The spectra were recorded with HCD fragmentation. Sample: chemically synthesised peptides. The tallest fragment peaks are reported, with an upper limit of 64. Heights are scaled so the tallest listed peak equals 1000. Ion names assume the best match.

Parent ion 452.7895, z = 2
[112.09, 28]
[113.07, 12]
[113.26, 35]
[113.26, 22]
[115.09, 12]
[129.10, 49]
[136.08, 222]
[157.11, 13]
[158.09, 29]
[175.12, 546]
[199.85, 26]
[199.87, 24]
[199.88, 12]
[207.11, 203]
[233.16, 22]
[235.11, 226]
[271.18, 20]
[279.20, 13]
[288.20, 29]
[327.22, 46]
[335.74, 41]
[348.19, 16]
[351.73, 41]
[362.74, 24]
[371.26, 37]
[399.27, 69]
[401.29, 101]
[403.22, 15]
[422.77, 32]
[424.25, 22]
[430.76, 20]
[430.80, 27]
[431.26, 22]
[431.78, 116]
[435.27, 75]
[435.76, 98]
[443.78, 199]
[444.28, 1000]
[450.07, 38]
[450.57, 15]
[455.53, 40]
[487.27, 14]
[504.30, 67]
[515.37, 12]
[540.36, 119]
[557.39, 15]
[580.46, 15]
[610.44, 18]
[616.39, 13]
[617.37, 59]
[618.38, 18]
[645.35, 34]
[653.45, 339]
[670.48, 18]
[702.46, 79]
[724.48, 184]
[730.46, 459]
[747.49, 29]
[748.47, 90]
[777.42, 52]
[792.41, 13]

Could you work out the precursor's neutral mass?
903.564 Da [(m/z − 1.00728) × 2].

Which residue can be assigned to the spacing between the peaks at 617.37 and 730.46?
With a residue mass of 113.08, leucine or isoleucine (L/I) matches the gap of 113.09.

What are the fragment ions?
175.12 y(1) +R, 288.20 y(2) +L, 401.29 y(3) +L, 557.39 y(4) +R, 279.20 y(4)^2, 670.48 y(5) +L, 335.74 y(5)^2, 371.26 y(6)^2 +A, 235.11 b(2) +YA, 348.19 b(3) +L, 504.30 b(4) +R, 617.37 b(5) +L, 730.46 b(6) +L, 157.11 y(1)-H2O, 158.09 y(1)-NH3, 271.18 y(2)-NH3, 540.36 y(4)-NH3, 653.45 y(5)-NH3, 327.22 y(5)-NH3^2, 724.48 y(6)-NH3, 362.74 y(6)-NH3^2, 487.27 b(4)-NH3, 207.11 a(2), 702.46 a(6), 443.78 p-H2O^2, 444.28 p-NH3^2, 112.09 immonium R-NH3, 136.08 immonium Y

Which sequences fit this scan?
YALRLLR
Conf.: 0.99